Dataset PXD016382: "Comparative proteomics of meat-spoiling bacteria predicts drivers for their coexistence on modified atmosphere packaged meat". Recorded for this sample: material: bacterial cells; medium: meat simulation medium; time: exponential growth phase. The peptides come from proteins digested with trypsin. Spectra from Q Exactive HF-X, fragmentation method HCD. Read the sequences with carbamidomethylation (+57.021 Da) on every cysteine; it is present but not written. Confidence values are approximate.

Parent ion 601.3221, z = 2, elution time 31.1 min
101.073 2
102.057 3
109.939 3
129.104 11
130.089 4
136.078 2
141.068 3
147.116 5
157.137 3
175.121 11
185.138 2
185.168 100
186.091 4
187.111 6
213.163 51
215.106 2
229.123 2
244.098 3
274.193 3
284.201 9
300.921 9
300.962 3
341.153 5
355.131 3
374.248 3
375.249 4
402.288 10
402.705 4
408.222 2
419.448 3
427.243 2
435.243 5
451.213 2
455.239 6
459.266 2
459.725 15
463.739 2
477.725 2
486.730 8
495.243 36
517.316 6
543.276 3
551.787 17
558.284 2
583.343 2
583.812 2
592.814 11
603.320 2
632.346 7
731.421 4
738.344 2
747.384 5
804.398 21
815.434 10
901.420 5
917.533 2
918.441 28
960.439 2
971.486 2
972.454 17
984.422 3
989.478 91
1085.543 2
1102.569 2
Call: VIANGDDDKVR (99%)
Modified residues: none
Molecular formula: C49H84N16O19
Calculated mass: 1200.6099 Da
Bond coverage: 9 of 10
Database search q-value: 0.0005
Protein: UDP-N-acetylmuramate--L-alanine ligase (murC, A0A1D2KZZ0)
Residues: 200-210
Organism: Brochothrix thermosphacta
Peptide ends: one end was not made by the enzyme
Peak assignments: 175.121 y1+, 185.168 a2+, 186.091 int. AN, 213.163 b2+, 274.193 y2+, 284.201 b3+, 402.288 y3+, 402.705 y7++, 451.213 y8-NH3++, 459.725 y8++, 486.730 y9-NH3++, 495.243 y9++, 517.316 y4+, 543.276 y10-NH3++, 551.787 y10++, 592.814 precursor-NH3++, 632.346 y5+, 804.398 y7+, 901.420 y8-NH3+, 918.441 y8+, 972.454 y9-NH3+, 989.478 y9+, 1085.543 y10-NH3+, 1102.569 y10+